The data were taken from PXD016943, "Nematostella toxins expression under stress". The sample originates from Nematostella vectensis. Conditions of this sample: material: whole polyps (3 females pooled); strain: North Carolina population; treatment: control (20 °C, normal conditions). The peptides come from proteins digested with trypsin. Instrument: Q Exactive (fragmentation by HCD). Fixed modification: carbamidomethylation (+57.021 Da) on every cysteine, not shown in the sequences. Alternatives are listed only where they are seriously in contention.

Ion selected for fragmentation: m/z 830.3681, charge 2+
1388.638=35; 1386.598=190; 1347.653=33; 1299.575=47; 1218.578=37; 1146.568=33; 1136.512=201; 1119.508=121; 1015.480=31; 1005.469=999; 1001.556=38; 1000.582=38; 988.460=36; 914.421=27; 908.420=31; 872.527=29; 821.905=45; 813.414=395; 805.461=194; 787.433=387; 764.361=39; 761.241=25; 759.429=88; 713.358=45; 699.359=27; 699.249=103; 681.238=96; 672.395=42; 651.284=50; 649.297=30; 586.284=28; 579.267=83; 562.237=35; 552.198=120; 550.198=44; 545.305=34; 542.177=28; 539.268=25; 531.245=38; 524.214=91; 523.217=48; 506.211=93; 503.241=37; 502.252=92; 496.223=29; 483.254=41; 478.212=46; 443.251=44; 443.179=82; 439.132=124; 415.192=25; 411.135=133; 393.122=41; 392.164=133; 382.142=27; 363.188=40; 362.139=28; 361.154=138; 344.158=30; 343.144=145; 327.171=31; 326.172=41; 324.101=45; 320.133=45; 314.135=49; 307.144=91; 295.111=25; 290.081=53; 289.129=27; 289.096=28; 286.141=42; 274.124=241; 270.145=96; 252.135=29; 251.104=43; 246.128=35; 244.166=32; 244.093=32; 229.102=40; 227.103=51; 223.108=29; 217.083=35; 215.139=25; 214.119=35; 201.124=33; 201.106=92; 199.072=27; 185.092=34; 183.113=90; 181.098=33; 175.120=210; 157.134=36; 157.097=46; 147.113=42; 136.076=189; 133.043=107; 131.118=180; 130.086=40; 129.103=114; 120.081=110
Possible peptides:
  LCSYMPGSIQSECK: 99%
Mods: only the fixed ones | Formula: C68H110N18O24S3 | Theoretical neutral mass: 1658.7103 Da | Precursor mass error: +6.9 ppm | Protein match: Prosaposin (NEMVEDRAFT_v1g233046, A7SDD7) | Species: Nematostella vectensis | Precursor neutral mass: 1658.722 Da
Peaks accounted for: 147.113 y1; 307.144 y2; 523.217 y4; 651.284 y5; 764.361 y6; 908.420 y8; 1005.469 y9; 503.241 y9^2+; 1136.512 y10; 1299.575 y11; 1386.598 y12; 274.124 b2; 361.154 b3; 524.214 b4; 129.103 y1-H2O; 130.086 y1-NH3; 988.460 y9-NH3; 343.144 b3-H2O; 506.211 b4-H2O; 1119.508 b10-H2O; 246.128 a2; 496.223 a4; 382.142 SYM internal; 392.164 YMP internal; 393.122 CSY-H2O internal; 411.135 CSY internal; 483.254 PGSIQ internal; 542.177 CSYM internal; 133.043 imm. C(cam); 136.076 imm. Y